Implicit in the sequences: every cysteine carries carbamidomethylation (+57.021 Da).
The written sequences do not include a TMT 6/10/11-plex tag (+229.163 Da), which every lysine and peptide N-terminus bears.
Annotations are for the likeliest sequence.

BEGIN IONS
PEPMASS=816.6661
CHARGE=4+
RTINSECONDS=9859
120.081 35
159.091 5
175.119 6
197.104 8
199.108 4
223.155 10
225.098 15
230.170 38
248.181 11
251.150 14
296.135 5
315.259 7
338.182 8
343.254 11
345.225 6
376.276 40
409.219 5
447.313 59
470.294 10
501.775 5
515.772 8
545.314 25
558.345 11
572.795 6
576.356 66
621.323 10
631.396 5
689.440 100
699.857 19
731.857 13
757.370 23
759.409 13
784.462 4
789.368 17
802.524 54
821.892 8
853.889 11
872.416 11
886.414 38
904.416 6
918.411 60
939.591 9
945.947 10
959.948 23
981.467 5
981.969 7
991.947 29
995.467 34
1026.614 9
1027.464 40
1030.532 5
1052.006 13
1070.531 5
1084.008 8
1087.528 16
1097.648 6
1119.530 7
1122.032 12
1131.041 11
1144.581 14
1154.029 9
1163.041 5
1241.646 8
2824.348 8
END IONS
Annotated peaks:
376.276,y1
447.313,y2
576.356,y3
689.440,y4
345.225,y4^2
802.524,y5
939.591,y6
470.294,y6^2
1026.614,y7
1097.648,y8
343.254,b1
545.314,b3
759.409,b5
1030.532,b7
515.772,b7^2
731.857,b11^2
789.368,b12^2
853.889,b13^2
918.411,b14^2
991.947,b15^2
1027.464,b16^2
1084.008,b17^2
1119.530,b18^2
1163.041,b19^2
558.345,y3-H2O
1070.531,b8-NH3
1154.029,b19-H2O^2
315.259,a1
197.104,internal SH-CO
223.155,internal HL-CO
225.098,internal SH
251.150,internal HL
296.135,internal ASH
338.182,internal SHL
409.219,internal LASH
120.081,imm F
230.170,intact tag
Rank 1: LSDVDRDGM(ox)LDDEEFALASHLIEAK
Confidence: confident, 99%
Molecular formula: C135[13C]8H229N33[15N]2O49S | Calculated monoisotopic mass: 3262.6433 Da | Error: -2.5 ppm | Matched intensity: 71% | Bonds covered: 18 of 24 | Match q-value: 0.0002 | Source protein: EH domain-containing protein 2 (EHD2, Q9NZN4) | Position in protein: 492-516 | Protein's organism: Homo sapiens | Observed mass: 3262.635 Da | Order not fixed by the main ion series: S2-D3, V4-D5, R6-D7, G8-D11

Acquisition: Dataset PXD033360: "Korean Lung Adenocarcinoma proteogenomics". Sampled organism(s): Homo sapiens. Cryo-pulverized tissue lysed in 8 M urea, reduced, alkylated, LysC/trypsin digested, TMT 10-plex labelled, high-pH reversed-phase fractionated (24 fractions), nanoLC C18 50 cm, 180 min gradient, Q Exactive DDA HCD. Conditions of this sample: material: lung tissue; clinical group: never-smoker lung adenocarcinoma without EGFR or ALK alteration; extract: tryptic peptides, high-pH reversed-phase fraction, global proteome; fraction: 3. The peptides result from digestion with trypsin. Data were collected with HCD fragmentation on Q Exactive.